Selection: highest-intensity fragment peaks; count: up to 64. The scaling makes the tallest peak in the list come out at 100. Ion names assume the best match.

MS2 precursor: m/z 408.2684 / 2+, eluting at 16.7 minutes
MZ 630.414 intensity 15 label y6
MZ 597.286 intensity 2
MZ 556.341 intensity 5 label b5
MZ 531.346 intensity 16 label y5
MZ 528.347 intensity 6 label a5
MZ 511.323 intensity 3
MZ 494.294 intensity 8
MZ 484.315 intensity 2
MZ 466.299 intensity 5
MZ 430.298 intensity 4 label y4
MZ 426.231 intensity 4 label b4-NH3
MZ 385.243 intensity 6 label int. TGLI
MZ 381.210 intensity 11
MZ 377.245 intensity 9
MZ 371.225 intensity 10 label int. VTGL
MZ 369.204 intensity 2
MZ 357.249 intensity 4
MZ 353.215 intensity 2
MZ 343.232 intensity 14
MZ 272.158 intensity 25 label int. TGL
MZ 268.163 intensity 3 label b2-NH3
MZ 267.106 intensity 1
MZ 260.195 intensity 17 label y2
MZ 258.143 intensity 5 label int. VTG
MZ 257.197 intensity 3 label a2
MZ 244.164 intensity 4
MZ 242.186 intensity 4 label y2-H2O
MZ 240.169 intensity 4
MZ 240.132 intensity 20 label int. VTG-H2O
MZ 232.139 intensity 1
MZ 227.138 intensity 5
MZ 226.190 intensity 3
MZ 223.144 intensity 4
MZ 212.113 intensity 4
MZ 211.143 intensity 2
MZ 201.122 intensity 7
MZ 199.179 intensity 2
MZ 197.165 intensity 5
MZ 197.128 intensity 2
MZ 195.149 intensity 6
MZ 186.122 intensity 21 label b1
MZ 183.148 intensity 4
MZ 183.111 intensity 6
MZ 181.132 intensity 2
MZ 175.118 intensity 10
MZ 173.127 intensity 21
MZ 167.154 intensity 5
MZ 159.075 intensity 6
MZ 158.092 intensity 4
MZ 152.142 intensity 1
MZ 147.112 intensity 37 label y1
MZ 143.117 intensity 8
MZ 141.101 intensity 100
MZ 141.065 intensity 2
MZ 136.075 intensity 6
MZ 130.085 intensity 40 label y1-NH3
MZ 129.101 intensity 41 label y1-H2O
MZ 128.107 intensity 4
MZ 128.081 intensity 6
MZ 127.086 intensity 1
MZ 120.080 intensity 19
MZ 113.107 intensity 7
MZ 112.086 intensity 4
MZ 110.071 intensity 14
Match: [+57.0215]-KVTGLIK
Match confidence: moderate, 75%
Could also be: K[+57.0215]VTGLIK - very low, 15%
These differ only in where the modification sits.
Source protein: Large ribosomal subunit protein uL11 (rplK, P0A463); Measured neutral mass: 814.522 Da

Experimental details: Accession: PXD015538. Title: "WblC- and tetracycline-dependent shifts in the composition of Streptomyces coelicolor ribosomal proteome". The sample was obtained from Streptomyces coelicolor A3(2). Conditions of this sample: strain: A3(2); material: 70S ribosome fraction; genotype: wild type; treatment: untreated. Digestion was done with trypsin. Which instrument and fragmentation? Q Exactive and HCD.